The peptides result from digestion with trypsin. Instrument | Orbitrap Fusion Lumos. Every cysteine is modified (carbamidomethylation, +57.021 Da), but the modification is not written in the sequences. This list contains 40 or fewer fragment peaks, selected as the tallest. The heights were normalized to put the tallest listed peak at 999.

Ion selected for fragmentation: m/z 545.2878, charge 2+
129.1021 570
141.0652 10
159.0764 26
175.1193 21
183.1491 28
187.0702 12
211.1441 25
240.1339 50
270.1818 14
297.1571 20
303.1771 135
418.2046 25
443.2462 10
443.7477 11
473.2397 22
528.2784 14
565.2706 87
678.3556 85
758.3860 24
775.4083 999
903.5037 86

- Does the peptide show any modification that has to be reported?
  None.

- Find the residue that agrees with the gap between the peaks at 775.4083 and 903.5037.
  The interval measures 128.0954 and matches lysine (K), residue mass 128.0950.

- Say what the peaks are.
  159.0764 is a2, 175.1193 is y1, 183.1491 is internal PL-CO, 187.0702 is b2, 211.1441 is internal PL, 297.1571 is b3-H2O, 303.1771 is y3, 418.2046 is y4, 443.2462 is y8-H2O^2, 443.7477 is y8-H2O^2 M+1, 473.2397 is internal PLFD, 565.2706 is y5, 678.3556 is y6, 758.3860 is y7-NH3, 775.4083 is y7, 903.5037 is y8

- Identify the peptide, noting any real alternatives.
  {"GEKPLFDAGR": "99%"}

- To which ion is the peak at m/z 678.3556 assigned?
  What appears at m/z 678.3556 is y6, namely the last 6 residues (LFDAGR), charge 1+.